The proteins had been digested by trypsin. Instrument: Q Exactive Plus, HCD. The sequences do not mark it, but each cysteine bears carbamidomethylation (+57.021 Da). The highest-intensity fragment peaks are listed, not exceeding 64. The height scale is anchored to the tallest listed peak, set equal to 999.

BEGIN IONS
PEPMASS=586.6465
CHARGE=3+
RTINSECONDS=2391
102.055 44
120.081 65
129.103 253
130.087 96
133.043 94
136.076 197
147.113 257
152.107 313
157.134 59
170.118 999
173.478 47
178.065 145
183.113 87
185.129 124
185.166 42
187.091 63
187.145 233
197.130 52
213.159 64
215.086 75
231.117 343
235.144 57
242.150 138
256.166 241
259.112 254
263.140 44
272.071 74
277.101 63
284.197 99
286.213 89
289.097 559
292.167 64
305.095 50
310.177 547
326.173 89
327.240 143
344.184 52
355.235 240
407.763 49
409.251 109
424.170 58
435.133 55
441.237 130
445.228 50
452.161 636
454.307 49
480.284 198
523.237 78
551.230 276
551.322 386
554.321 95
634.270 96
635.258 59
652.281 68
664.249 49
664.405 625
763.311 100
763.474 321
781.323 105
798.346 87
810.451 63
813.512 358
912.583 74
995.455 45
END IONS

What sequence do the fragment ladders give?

Precursor (3+) at m/z 586.6465: neutral mass 1756.918 Da.

y series (read from the C-terminus; start 19.018, water plus a proton):
y1 147.113: +128.095 = K
y2 310.177: +163.064 = Y
y3 409.251: +99.074 = V
y4 480.284: +71.033 = A
y5 551.322: +71.038 = A
y6 664.405: +113.083 = L/I
y7 763.474: +99.069 = V
Mass difference, last y ion to MH+: 994.45 = an unresolved gap

b series, N-terminal residue first, counted from a proton (1.007):
b2 289.097: +288.090 = a gap consistent with C(+57.02) + Q
b3 452.161: +163.064 = Y
b4 551.230: +99.069 = V
b5 652.281: +101.051 = T
b6 781.323: +129.042 = E
b? 995.455: +214.132 = a gap consistent with L/I + T

That gives (288.090 Da)YVTE(214.132 Da)VLAAVYK; these steps do not settle the rest. Mass does not tell L from I, so L stands for either.

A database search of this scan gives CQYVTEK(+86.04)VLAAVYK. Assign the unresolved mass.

The gap of 288.090 is C(+57.02)Q, calculated 288.089.
The gap of 214.132 is K(+86.04), calculated 214.132.
Calculated mass 1756.907 Da; observed 1756.918 Da.

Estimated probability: 0.90
Ion assignments: imm(E) at 102.055 | y1-18 at 129.103 | y1-17 at 130.087 | a1 at 133.043 | imm(Y) at 136.076 | y1 at 147.113 | internal LA-28 at 157.134 | internal LA at 185.129 | internal VL-28 at 185.166 | internal VL at 213.159 | internal YV-28 at 235.144 | internal AAV at 242.150 | internal LAA at 256.166 | internal YV at 263.140 | b2-17 at 272.071 | internal VLA at 284.197 | b2 at 289.097 | y2-18 at 292.167 | y2 at 310.177 | internal EK(+86.04)-18 at 326.173 | internal EK(+86.04) at 344.184 | internal VLAA at 355.235 | y3 at 409.251 | a3 at 424.170 | b3-17 at 435.133 | internal TEK(+86.04) at 445.228 | b3 at 452.161 | y4 at 480.284 | a4 at 523.237 | b4 at 551.230 | y5 at 551.322 | b5-18 at 634.270 | b5-17 at 635.258 | b5 at 652.281 | y6 at 664.405 | b6-18 at 763.311 | y7 at 763.474 | b6 at 781.323 | b7 at 995.455